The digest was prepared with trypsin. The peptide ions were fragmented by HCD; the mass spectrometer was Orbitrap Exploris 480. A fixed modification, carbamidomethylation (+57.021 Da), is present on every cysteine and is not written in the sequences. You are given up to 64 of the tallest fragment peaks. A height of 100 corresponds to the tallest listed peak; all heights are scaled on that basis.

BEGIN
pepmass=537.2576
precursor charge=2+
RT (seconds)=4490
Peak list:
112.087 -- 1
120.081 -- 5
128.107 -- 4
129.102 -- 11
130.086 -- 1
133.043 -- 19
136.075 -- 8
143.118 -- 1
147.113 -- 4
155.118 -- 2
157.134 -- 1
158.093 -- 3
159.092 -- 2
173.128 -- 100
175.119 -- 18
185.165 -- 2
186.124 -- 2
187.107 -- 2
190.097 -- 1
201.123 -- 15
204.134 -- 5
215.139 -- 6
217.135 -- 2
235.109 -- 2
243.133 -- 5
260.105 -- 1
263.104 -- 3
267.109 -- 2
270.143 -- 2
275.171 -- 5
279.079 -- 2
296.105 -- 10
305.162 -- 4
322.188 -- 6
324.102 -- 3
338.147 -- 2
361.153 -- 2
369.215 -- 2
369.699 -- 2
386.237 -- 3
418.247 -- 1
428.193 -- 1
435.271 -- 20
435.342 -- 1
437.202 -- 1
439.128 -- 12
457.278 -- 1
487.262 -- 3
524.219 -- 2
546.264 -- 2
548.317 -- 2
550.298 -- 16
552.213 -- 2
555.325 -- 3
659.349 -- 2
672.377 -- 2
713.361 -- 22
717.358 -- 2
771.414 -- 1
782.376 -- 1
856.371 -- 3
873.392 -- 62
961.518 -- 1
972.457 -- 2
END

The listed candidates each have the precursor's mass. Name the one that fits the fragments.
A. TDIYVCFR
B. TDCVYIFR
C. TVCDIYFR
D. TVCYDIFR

Result: D, TVCYDIFR. Matched b and y ions by option: 3 for A, 4 for B, 8 for C and 11 for D.

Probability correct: 99%
What each peak is: 175.119 -> y1, 322.188 -> y2, 435.271 -> y3, 550.298 -> y4, 713.361 -> y5, 873.392 -> y6, 437.202 -> y6^2, 972.457 -> y7, 201.123 -> b2, 361.153 -> b3, 524.219 -> b4, 158.093 -> y1-17, 305.162 -> y2-17, 418.247 -> y3-17, 856.371 -> y6-17, 428.193 -> y6-18^2, 173.128 -> a2, 260.105 -> int VC, 296.105 -> int CY-28, 324.102 -> int CY, 439.128 -> int CYD, 552.213 -> int CYDI, 112.087 -> immonium R-17, 120.081 -> immonium F, 133.043 -> immonium C(cam), 136.075 -> immonium Y